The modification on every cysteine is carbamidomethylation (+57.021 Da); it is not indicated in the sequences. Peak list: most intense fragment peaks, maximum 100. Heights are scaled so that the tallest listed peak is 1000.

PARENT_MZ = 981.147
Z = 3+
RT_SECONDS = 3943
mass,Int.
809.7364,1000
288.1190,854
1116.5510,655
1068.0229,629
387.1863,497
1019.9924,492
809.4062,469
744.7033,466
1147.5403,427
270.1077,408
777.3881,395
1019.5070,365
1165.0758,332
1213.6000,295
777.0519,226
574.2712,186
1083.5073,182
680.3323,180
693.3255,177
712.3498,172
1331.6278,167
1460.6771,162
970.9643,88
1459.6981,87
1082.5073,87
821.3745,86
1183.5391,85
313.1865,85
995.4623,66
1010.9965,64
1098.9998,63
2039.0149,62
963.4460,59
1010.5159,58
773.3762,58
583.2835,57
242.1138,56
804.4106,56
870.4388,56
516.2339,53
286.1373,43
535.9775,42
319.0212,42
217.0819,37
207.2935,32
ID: [+42.0106]-SSAVEPPPPPPPESAPSKPSAAGAGGSSSGNK (confidence 90%)
Modifications: acetylation on the N-terminus; Intensity explained: 58%; Cleavages seen: 15 of 31; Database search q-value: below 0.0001; From protein: SWI/SNF-related matrix-associated actin-dependent regulator of chromatin subfamily A member 5 (Smarca5, Q91ZW3); Location: 2-33; Organism: Mus musculus; Measured neutral mass: 2940.419 Da
Fragment matches: 217.0819: b2 | 270.1077: b3-18 | 288.1190: b3 | 313.1865: internal-PSK | 387.1863: b4 | 516.2339: b5 | 574.2712: y14^2 | 693.3255: y8 | 809.4062: y19^2 | 821.3745: y10 | 963.4460: y12 | 970.9643: y22^2 | 1010.9965: y23-17^2 | 1019.5070: y23^2 | 1068.0229: y24^2 | 1116.5510: y25^2 | 1147.5403: y14 | 1165.0758: y26^2 | 1213.6000: y27^2 | 1459.6981: y17

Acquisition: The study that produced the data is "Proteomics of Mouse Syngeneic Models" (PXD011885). The origin of the sample is Mus musculus. The sample: strain: LLCsr; tumor type: lung cancer; extract: membrane-enriched fraction. Proteins were cut into peptides with trypsin. Fragmentation by HCD; spectra measured on Q Exactive.